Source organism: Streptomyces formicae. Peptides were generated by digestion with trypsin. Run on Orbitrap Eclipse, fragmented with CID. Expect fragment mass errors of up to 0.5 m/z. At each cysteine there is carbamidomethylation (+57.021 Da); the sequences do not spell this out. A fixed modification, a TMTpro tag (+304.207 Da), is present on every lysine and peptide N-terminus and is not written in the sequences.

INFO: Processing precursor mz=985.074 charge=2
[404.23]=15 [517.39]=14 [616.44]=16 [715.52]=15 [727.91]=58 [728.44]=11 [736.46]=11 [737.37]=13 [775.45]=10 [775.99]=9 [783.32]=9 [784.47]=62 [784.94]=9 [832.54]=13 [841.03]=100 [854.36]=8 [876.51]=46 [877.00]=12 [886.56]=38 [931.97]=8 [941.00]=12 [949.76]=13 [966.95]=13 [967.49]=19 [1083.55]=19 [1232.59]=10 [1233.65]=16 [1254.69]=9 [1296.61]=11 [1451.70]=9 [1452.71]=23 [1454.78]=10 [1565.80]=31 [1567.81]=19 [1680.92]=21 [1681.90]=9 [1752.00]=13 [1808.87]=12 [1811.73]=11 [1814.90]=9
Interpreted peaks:
ion	m/z
b6	886.56
y16	1565.80
y15	1452.71
b14	1680.92
y11	1083.55
b13	1567.81
b3	616.44
b1	404.23
b4	715.52
b2	517.39
b15	1752.00
b12	1454.78
y13	1254.69
b14 M+1	1681.90
y8-H2O	783.32
Candidates:
- VLVVGNPANTNALIAQA	0.99
Theoretical neutral mass: 1968.1329 Da
Share of listed intensity explained: 34%
Backbone bonds with an ion: 9 of 16
Source protein: Malate dehydrogenase (mdh, A0A291QDZ5)
Neutral mass: 1968.133 Da
Residues the ladder does not order: G5-N6, P7-A12, Q16-A17